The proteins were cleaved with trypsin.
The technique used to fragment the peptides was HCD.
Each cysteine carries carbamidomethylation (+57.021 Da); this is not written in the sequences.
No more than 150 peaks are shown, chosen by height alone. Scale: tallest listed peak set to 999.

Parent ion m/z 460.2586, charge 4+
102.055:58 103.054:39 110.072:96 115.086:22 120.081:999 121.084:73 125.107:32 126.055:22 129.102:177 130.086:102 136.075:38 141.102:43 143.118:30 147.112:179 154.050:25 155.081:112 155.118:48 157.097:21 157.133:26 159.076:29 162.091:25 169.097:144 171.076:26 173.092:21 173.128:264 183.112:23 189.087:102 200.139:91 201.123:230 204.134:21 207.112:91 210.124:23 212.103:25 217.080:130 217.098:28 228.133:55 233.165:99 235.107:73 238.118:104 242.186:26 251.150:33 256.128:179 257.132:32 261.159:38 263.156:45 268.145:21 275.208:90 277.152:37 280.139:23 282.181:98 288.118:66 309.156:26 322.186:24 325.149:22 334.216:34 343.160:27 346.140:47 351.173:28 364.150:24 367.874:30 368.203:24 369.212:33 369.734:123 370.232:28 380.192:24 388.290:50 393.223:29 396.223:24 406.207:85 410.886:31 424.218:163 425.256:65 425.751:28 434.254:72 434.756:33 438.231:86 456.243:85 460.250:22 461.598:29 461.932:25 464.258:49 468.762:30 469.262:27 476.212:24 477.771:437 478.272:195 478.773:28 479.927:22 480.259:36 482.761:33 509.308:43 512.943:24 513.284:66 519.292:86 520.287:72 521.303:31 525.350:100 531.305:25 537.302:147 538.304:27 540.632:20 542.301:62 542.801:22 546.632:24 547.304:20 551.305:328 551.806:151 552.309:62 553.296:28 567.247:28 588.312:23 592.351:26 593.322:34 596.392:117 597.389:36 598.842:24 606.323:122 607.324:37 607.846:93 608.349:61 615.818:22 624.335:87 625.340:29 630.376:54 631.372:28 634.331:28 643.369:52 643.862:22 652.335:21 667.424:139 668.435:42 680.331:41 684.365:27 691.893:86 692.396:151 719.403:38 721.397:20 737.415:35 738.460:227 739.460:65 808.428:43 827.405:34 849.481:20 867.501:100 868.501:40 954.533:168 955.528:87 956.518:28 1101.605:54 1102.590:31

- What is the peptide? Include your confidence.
  LSPGTPALFSEAAAHLKK
Match probability: 99%

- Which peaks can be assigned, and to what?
  120.081 = immonium F | 477.771 = y9²⁺ | 551.305 = y10²⁺ | 173.128 = a2 | 201.123 = b2 | 738.460 = y7 | 478.272 = y9²⁺ iso1 | 256.128 = internal PGT | 147.112 = y1 | 129.102 = y1-H2O | 954.533 = y9 | 424.218 = internal PGTPA | 551.806 = y10²⁺ iso1 | 537.302 = internal PGTPAL | 169.097 = internal PA | 667.424 = y6 | 217.080 = internal SE | 369.734 = y7²⁺ | 606.323 = b7-H2O | 596.392 = y5 | 155.081 = internal PG | 238.118 = internal PGT-H2O | 130.086 = y1-NH3 | 189.087 = internal SE-CO | 525.350 = y4 | 867.501 = y8 | 233.165 = internal LF-CO | 282.181 = internal PAL | 110.072 = immonium H | 607.846 = y11²⁺ | 207.112 = internal FS-CO | 275.208 = y2 | 624.335 = b7 | 438.231 = b5-H2O | 691.893 = y13²⁺ | 456.243 = b5 | 121.084 = immonium F iso1 | 235.107 = internal FS | 434.254 = y8²⁺ | 288.118 = internal SEA | 739.460 = y7 iso1 | 542.301 = y10-H2O²⁺ | 552.309 = y10²⁺ iso2 | 608.349 = y11²⁺ iso1 | 102.055 = immonium E | 1101.605 = y10 | 643.369 = y12²⁺ | 388.290 = y3 | 346.140 = internal FSE-H2O | 141.102 = internal PA-CO | 868.501 = y8 iso1 | 261.159 = internal LF | 719.403 = b8-H2O | 607.324 = b7-H2O iso1 | 737.415 = b8 | 334.216 = y6²⁺ | 434.756 = y8²⁺ iso1 | 251.150 = internal HL | 257.132 = internal PGT iso1 | 468.762 = y9-H2O²⁺ | 367.874 = y10³⁺ | 393.223 = internal AAHL | 159.076 = internal GT | 625.340 = b7 iso1 | 217.098 = internal FS-H2O | 478.773 = y9²⁺ iso2 | 553.296 = b6 | 343.160 = internal SPGT | 469.262 = y9-H2O²⁺ iso1 | 538.304 = internal PGTPAL iso1 | 242.186 = internal LK | 598.842 = y11-H2O²⁺ | 322.186 = internal AHL | 364.150 = internal FSE | 546.632 = y16³⁺ | 280.139 = internal AAH | 183.112 = b2-H2O | 542.801 = y10-H2O²⁺ iso1

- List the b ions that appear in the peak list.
  b2, b5, b6, b7 and b8.